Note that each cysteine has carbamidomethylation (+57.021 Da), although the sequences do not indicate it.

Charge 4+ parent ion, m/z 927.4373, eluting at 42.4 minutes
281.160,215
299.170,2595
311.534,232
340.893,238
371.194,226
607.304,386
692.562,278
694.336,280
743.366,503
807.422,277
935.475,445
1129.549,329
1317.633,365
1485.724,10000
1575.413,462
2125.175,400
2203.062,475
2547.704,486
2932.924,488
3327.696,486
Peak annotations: y16 = 1485.724, b3 = 299.170, y16^2 = 743.366, y10 = 935.475, y7 = 607.304, y14 = 1317.633, y12 = 1129.549, y8 = 694.336, y9 = 807.422, b3-H2O = 281.160
Ranked matches:
  NAISSTSVTTGYSSGGM[+15.9949]TSTTTIPASTGHQISGASSTGK [low, 60%]

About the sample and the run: Origin (species): Schistosoma mansoni. Sample conditions: material: esophageal fragment of adult worm; time: adult, 45 days after mouse infection. Protease: trypsin. Spectrometer: Q Exactive HF.